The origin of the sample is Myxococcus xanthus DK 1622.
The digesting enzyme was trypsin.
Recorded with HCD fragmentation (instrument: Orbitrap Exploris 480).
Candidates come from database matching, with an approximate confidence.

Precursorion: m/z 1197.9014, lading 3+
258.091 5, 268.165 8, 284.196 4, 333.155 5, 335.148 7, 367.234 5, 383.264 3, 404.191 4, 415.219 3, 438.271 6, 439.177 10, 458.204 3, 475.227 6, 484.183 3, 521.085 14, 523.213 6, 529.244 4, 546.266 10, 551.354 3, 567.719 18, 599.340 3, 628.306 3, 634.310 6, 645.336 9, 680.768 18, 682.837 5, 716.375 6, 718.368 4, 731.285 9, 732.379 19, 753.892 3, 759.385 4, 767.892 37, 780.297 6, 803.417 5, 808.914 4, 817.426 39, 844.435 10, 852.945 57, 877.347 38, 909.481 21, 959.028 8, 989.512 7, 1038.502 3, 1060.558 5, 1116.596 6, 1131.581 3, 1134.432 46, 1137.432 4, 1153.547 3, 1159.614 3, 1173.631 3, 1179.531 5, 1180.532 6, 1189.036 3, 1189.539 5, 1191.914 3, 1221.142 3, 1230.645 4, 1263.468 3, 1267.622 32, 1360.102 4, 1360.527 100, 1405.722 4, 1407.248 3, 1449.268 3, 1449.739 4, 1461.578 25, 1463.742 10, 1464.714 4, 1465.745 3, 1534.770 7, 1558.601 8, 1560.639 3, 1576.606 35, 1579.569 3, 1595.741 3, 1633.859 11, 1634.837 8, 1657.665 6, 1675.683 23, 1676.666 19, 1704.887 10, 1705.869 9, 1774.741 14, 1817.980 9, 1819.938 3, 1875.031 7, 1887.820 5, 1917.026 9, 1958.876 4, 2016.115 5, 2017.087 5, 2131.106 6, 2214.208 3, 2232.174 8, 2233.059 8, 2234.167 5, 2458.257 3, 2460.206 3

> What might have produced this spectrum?
NAFAAAVAQGHTQPVAVAIVVDTPEPC[Carbamidomethyl]PPC[Carbamidomethyl]GMC[Carbamidomethyl]R (prob. 0.99)

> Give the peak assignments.
258.091 → PC[Carbamidomethyl] internal
268.165 → PVA internal
284.196 → VAI internal
333.155 → b3
335.148 → y2
367.234 → PVAV internal
383.264 → VAIV internal
404.191 → b4
415.219 → VVDT internal
438.271 → PVAVA internal
439.177 → y7²⁺
458.204 → b5-NH3
475.227 → b5
484.183 → PEPC[Carbamidomethyl] internal
523.213 → y4
529.244 → b6-NH3
546.266 → b6
551.354 → PVAVAI internal
567.719 → y9²⁺
628.306 → b7-NH3
634.310 → b13²⁺
645.336 → b7
680.768 → y11²⁺
682.837 → b14²⁺
716.375 → b8
731.285 → y12²⁺
732.379 → b15²⁺
759.385 → b16-NH3²⁺
767.892 → b16²⁺
780.297 → y6
808.914 → b17-NH3²⁺
817.426 → b17²⁺
844.435 → b9
852.945 → b18²⁺
877.347 → y7
909.481 → b19²⁺
959.028 → b20²⁺
1038.502 → b11
1116.596 → b23²⁺
1134.432 → y9
1191.914 → parent-H2O³⁺
1221.142 → b25-NH3²⁺
1263.468 → y10
1267.622 → b13
1360.527 → y11
1461.578 → y12
1463.742 → b15
1534.770 → b16
1558.601 → y13-H2O
1576.606 → y13
1633.859 → b17
1657.665 → y14-H2O
1675.683 → y14
1704.887 → b18
1774.741 → y15
1817.980 → b19
1887.820 → y16
1917.026 → b20
1958.876 → y17
2016.115 → b21
2131.106 → b22
2214.208 → b23-H2O
2232.174 → b23
2458.257 → b25

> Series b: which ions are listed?
b3, b4, b5, b6, b7, b8, b9, b11, b13, b14, b15, b16, b17, b18, b19, b20, b21, b22, b23 and b25.

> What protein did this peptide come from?
Cytidine deaminase (cdd, Q1D0H9), residues 61 to 94.

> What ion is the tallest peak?
The identity of the m/z 1360.527 peak is y11: the last 11 residues (PEPCPPCGMCR), charge 1+.

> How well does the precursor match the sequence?
-1.9 ppm, based on a calculated m/z of 1197.9036.